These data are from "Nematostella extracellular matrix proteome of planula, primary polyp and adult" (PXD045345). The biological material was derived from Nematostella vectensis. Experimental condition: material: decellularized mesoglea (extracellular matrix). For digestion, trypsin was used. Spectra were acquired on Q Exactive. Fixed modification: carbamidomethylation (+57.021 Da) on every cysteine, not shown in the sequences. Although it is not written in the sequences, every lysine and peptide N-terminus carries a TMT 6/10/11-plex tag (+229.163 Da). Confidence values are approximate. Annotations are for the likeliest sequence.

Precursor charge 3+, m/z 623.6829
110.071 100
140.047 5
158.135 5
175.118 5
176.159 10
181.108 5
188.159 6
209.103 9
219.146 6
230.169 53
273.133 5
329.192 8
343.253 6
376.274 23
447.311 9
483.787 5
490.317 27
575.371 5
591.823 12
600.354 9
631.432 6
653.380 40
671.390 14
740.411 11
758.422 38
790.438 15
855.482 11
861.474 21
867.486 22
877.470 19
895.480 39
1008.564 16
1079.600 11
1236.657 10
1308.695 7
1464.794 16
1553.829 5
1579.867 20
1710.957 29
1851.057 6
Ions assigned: H immonium (110.071), internal-AH-28 (181.108), internal-AH (209.103), intact tag (230.169), b1 (343.253), y1 (376.274), y2 (490.317), b4 (600.354), y3 (653.380), b5 (671.390), b6-18 (740.411), b6 (758.422), y4 (790.438), y5 (861.474), a7 (867.486), b7-18 (877.470), b7 (895.480), b8 (1008.564), b9 (1079.600)
Peptide call: IAGEASHLAHYNK
ID confidence: 99%
Molecular formula: C78[13C]8H135N21[15N]2O23
Monoisotopic mass: 1868.0310 Da
Precursor error: -2.2 ppm
Bond coverage: 10 of 12
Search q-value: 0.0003
Organism: Nematostella vectensis
Measured neutral mass: 1868.027 Da